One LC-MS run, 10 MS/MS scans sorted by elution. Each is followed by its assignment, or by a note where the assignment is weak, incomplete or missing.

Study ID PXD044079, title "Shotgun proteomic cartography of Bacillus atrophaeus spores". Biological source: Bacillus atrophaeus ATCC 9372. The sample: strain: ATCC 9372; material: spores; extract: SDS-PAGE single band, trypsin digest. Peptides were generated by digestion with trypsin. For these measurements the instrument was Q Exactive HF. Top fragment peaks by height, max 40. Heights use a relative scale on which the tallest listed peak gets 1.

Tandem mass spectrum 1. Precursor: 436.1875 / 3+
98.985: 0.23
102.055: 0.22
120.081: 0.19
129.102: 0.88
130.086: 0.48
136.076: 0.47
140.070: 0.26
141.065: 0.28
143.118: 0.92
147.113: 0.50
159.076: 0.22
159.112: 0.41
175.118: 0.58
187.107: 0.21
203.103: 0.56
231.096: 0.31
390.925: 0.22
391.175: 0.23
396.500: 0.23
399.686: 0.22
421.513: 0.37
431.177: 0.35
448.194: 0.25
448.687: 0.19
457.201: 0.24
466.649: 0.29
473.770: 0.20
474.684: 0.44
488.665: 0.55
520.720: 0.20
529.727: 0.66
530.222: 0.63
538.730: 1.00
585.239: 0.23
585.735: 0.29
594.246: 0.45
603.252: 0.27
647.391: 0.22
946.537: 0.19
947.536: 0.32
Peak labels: immonium E 102.055, y1-H2O 129.102, y1-NH3 130.086, immonium Y 136.076, y1 147.113, int. VS-CO 159.112, int. VS 187.107, a2 203.103, b2 231.096, y7-NH3 2+ 391.175, y7 2+ 399.686, y8-H2O 2+ 448.194, y8-NH3 2+ 448.687, y8 2+ 457.201, y9-H2O 2+ 529.727, y9-NH3 2+ 530.222, y9 2+ 538.730, y10-H2O 2+ 594.246, y10 2+ 603.252
Leading candidate: TEYDQVSDALK with a calcium ion in place of two protons (+37.947 Da) (unlocalised) (0.90)

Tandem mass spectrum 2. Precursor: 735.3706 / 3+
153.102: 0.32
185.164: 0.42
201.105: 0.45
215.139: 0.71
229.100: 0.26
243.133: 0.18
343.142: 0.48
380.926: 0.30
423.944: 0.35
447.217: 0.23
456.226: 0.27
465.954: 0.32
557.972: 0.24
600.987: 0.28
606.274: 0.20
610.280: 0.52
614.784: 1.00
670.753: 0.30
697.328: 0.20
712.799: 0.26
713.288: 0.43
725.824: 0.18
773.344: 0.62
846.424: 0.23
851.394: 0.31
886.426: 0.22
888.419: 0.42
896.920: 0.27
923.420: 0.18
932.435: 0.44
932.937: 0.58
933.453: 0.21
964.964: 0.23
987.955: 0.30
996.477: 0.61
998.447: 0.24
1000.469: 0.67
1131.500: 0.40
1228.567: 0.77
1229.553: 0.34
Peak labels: a2 185.164, y4 447.217, y5 610.280, y6 773.344, y7 886.426
Leading candidate: IVVEFKEIPM[Oxidation]N[Deamidated]LYYGNEK picked at isotope +1 (0.35) / IVVEFKEIPM[Oxidation]NLYYGNEK picked at isotope +2 (0.25)
The 1 Da shift has two readings: isotope or deamidation.

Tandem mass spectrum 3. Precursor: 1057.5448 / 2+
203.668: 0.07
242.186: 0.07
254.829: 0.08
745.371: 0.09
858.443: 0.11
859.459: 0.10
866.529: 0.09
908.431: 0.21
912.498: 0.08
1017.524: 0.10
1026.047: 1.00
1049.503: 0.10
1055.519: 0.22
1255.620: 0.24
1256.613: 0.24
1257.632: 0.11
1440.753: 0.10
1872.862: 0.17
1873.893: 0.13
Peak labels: b2 242.186, b7 745.371, b8 858.443, y8 908.431, y9 1055.519, y11 1255.620, y11 isotope 1256.613
Leading candidate: LKSTDEALSLFGNQDAYLK picked at isotope +1 (0.90)

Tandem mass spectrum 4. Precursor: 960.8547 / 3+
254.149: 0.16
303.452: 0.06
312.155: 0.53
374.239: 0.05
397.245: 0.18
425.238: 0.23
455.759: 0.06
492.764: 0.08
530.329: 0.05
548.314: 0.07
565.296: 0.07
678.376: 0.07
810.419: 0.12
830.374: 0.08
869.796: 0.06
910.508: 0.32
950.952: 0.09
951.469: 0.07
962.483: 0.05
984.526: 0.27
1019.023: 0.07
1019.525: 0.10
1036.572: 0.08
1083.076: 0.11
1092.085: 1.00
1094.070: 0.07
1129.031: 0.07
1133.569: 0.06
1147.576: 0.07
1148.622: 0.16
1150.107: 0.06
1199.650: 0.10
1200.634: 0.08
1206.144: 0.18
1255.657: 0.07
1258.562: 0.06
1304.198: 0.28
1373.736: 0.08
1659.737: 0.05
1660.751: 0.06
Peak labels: b3-H2O 254.149, int. PVD 312.155, y3 374.239, int. IPSV 397.245, int. LPVD 425.238, y9 2+ 492.764, y5 530.329, b6-H2O 565.296, b7-H2O 678.376, y24 3+ 869.796, y9 984.526, y20-H2O 2+ 1083.076, y20 2+ 1092.085, y10 1147.576, y21 2+ 1148.622, y22 2+ 1206.144, y23 2+ 1255.657, y24 2+ 1304.198, y12 1373.736
Leading candidate: GTLPVDIPSVTRPGDILYPYGHGVNLK picked at isotope +2 (0.90)

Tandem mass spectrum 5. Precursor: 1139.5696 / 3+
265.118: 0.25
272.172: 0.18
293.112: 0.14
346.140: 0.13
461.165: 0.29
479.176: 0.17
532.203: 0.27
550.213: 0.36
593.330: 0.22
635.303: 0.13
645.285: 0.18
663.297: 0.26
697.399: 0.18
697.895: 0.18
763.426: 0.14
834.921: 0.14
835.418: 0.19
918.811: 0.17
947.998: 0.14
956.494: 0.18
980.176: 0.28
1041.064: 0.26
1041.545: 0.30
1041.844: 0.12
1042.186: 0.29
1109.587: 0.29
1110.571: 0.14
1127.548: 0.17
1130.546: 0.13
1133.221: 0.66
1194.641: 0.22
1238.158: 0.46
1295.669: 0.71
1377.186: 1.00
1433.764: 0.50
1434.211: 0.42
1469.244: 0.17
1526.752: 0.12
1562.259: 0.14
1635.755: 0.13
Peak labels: a2 265.118, b2 293.112, b3-H2O 346.140, b4-H2O 461.165, b4 479.176, b5-H2O 532.203, b5 550.213, y6 593.330, a6 635.303, b6-H2O 645.285, b6 663.297, y13 2+ 697.399, y13 2+ isotope 697.895, y8 763.426, y15 2+ 834.921, y15 2+ isotope 835.418, y17 2+ 947.998, y19 2+ 1041.064, y20 2+ 1109.587, precursor-H2O 3+ 1133.221, y22 2+ 1194.641, y23 2+ 1238.158, y24 2+ 1295.669, y25 2+ 1377.186, y26 2+ 1433.764, y27 2+ 1469.244, y28 2+ 1526.752, b29-H2O 2+ 1562.259
Leading candidate: EYADALYDSLGHSVLIC[Carbamidomethyl]DRDVFIAVSGSSKK picked at isotope +1 (0.99)

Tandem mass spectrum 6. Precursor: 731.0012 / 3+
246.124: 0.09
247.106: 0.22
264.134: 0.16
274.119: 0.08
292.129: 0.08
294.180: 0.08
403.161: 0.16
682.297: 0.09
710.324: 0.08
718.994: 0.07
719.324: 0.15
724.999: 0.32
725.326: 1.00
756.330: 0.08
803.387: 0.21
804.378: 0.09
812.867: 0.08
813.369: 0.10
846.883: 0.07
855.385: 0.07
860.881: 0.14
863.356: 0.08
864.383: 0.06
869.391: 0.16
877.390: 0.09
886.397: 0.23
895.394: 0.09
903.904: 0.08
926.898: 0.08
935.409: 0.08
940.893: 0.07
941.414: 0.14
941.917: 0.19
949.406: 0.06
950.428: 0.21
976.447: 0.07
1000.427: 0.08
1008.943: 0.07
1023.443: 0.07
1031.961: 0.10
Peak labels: a2 264.134, b2-H2O 274.119, b2 292.129, y2 294.180, b3-NH3 403.161, precursor-H2O 3+ 724.999, precursor-NH3 3+ 725.326, y12 2+ 756.330, y13 2+ 812.867, y13 2+ isotope 813.369, y14-H2O 2+ 877.390, y14 2+ 886.397, y15-NH3 2+ 941.917, y15 2+ 950.428, y16-NH3 2+ 1023.443, y16 2+ 1031.961
Leading candidate: QYQFILSQYNLTAEC[Carbamidomethyl]FK, carrying a calcium ion in place of two protons (+37.947 Da) at an undetermined site (0.35)

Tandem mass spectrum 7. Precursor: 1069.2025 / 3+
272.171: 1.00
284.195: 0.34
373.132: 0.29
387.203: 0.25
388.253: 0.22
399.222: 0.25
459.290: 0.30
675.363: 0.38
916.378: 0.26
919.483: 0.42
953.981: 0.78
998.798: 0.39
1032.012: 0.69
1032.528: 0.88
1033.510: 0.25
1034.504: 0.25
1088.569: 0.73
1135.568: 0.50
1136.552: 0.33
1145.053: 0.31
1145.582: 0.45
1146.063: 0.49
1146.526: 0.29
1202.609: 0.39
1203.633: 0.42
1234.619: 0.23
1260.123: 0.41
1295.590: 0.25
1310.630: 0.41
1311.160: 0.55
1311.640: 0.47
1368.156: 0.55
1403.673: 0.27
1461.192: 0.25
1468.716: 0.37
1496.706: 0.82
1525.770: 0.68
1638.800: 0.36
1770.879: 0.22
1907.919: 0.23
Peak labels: b3 284.195, int. ADAD 373.132, y4 388.253, b4 399.222, y5 459.290, y7 675.363, b9 916.378, y9 919.483, y18 2+ 953.981, y20 2+ 1032.012, y10 1034.504, y21 2+ 1088.569, y11 1135.568, y23 2+ 1202.609, y12 1234.619, y24 2+ 1260.123, y25 2+ 1310.630, y26 2+ 1368.156, y27 2+ 1403.673, y28 2+ 1461.192, y14 1468.716, y29 2+ 1496.706, y15 1525.770
Leading candidate: IVADADTDDILGVHMIGPHVTDMISEAGLAK picked at isotope +1 (0.99)

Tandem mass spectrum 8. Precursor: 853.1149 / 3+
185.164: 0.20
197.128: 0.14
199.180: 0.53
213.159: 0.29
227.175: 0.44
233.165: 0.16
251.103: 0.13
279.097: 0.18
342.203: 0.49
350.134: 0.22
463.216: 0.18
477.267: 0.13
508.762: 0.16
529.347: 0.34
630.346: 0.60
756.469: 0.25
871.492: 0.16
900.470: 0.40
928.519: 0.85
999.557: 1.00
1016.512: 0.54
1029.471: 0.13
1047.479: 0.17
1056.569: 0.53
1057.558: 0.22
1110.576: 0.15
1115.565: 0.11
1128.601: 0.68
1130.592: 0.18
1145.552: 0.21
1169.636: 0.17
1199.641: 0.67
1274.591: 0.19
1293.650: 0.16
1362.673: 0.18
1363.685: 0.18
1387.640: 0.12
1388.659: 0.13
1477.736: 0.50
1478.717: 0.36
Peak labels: a2 185.164, b2 213.159, y6 630.346, y9 900.470, y10 999.557, b10-H2O 1029.471, b10 1047.479, y11 1056.569, y12 1169.636, b12 1274.591
Leading candidate: VIVGEMTDDSLNIIGVGNVPSEGIK picked at isotope +1 (0.90)

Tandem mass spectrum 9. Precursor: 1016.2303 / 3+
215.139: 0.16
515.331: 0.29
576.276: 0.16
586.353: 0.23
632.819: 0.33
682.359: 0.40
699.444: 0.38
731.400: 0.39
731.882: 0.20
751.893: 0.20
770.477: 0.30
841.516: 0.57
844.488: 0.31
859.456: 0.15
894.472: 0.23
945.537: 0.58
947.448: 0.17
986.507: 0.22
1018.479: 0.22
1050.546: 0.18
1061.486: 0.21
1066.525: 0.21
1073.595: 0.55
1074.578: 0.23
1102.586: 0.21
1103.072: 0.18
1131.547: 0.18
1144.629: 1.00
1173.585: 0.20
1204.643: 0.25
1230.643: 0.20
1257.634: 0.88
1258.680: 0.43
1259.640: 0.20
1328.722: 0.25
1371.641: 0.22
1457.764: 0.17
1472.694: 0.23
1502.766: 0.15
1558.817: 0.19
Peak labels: int. TI 215.139, y4 515.331, b6 586.353, b7 699.444, y6 731.400, b8 770.477, b9 841.516, y7 844.488, b17 2+ 894.472, y8 945.537, y9 1073.595, y19 2+ 1102.586, y10 1144.629, y14 1558.817
Leading candidate: KGSSILIAAPYKEQTEAIAQTITDLVQR picked at isotope +2 (0.85)

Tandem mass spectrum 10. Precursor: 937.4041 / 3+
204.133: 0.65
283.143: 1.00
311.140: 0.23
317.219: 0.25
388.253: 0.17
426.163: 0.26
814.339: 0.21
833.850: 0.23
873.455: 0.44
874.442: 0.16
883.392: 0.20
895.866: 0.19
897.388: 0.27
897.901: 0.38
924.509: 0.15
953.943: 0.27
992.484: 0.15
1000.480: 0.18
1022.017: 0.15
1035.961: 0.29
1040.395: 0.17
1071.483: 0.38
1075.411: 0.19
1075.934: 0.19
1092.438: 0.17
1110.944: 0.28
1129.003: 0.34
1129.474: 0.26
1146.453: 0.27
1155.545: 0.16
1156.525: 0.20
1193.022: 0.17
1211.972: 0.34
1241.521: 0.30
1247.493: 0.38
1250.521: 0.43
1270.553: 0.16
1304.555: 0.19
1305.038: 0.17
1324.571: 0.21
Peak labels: none made
Leading candidate: no reliable match